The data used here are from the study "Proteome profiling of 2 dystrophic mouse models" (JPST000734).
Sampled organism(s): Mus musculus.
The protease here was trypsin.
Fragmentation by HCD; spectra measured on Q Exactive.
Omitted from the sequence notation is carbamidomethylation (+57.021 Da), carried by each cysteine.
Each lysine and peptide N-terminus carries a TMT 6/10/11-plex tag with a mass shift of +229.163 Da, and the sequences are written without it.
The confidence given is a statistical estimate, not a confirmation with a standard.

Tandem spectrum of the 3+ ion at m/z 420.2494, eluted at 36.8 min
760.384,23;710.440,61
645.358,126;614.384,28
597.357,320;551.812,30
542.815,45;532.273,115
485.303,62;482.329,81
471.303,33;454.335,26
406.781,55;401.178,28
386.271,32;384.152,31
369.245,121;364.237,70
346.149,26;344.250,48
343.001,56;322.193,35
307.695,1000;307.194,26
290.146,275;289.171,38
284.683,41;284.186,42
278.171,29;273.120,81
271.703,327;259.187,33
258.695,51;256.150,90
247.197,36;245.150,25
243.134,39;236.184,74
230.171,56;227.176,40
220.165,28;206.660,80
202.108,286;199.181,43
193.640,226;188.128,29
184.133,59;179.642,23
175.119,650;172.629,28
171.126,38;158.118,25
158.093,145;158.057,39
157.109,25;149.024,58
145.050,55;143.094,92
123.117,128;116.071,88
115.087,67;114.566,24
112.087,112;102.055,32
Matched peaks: 307.695 b3++, 175.119 y1, 597.357 b3-NH3, 290.146 y2, 193.640 b1++, 158.093 y1-NH3, 645.358 y5, 532.273 y4, 112.087 immonium R-NH3, 273.120 y2-NH3, 482.329 b2-NH3, 364.237 b4++, 485.303 b6++, 710.440 b4-NH3, 230.171 tag ion, 542.815 b7++, 199.181 internal LL-CO, 227.176 internal LL, 243.134 internal LE, 102.055 immonium E, 386.271 b1, 401.178 y3-H2O, 614.384 b3, 157.109 y1-H2O, 760.384 y6
Match: RLDLLEDR (prob. 99%)
PTMs: only the fixed ones
Molecular formula: C51[13C]4H96N15[15N]O17
Calculated monoisotopic mass: 1257.7244 Da
Error: +1.6 ppm
Bonds covered: 6 of 7
From protein: Neutral alpha-glucosidase AB (Ganab, Q8BHN3)
Location: 157-164
Species: Mus musculus
Order not fixed by the main ion series: L5-E6